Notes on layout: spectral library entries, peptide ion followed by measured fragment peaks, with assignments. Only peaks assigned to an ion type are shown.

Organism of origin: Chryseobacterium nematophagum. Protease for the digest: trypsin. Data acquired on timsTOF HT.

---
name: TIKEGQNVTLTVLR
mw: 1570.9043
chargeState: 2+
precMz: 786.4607
mz: [343.233, 370.245, 387.267, 472.279, 488.319, 529.301, 601.405, 657.363, 702.450, 771.398, 801.519, 870.466, 915.562, 1043.622, 1084.621, 1100.644, 1211.674, 1229.692, 1339.760, 1357.782, 1470.872]
RelativeIntensity: [1.9, 1.2, 1.2, 11.0, 3.7, 3.7, 4.7, 1.7, 20.3, 2.2, 7.6, 4.7, 11.0, 3.3, 1.2, 10.9, 1.9, 19.1, 4.5, 100.0, 7.9]
ion: ["b3+", "y3-NH3+", "y3+", "b4+", "y4+", "b5+", "y5+", "b6+", "y6+", "b7+", "y7+", "b8+", "y8+", "y9+", "b10+", "y10+", "y11-H2O+", "y11+", "y12-H2O+", "y12+", "y13+"]
How sure: 0.99

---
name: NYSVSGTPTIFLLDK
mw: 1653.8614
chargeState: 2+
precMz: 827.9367
mz: [250.118, 261.091, 278.112, 347.131, 365.140, 446.206, 488.309, 533.233, 551.251, 572.346, 635.377, 691.299, 748.475, 946.559, 1020.515, 1047.608, 1104.617, 1191.664, 1290.723, 1359.760, 1377.754]
RelativeIntensity: [27.7, 29.5, 56.6, 55.9, 20.0, 64.9, 25.0, 39.6, 34.9, 18.8, 24.6, 16.0, 29.9, 100.0, 41.4, 20.4, 29.9, 66.4, 62.6, 80.4, 23.4]
ion: ["a2+", "b2-NH3+", "b2+", "b3-H2O+", "b3+", "b4-H2O+", "y4+", "b5-H2O+", "b5+", "internal PTIFL", "y5+", "b7-H2O+", "y6+", "y8+", "b10+", "y9+", "y10+", "y11+", "y12+", "y13-H2O+", "y13+"]
How sure: 0.99

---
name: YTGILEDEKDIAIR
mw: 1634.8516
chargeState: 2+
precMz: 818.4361
mz: [237.123, 472.326, 587.355, 601.326, 736.903, 809.434, 959.521, 1201.646, 1371.751, 1635.862]
RelativeIntensity: [2.3, 1.9, 6.3, 4.0, 4.5, 1.9, 7.2, 2.2, 8.0, 100.0]
ion: ["a2+", "y4+", "y5+", "y10++", "y13++", "precursor-H2O++", "y8+", "y10+", "y12+", "precursor+"]
How sure: 0.99

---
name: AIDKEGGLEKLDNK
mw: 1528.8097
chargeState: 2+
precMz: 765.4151
mz: [261.155, 376.184, 489.265, 557.296, 973.531, 1102.576, 1230.674, 1269.670, 1327.683, 1345.698, 1383.711, 1529.822]
RelativeIntensity: [1.0, 1.1, 1.1, 2.1, 3.7, 2.5, 3.8, 2.6, 1.1, 6.0, 1.7, 100.0]
ion: ["y2+", "y3+", "y4+", "b5+", "y9+", "y10+", "y11+", "b12+", "y12-H2O+", "y12+", "b13+", "precursor+"]
How sure: 0.99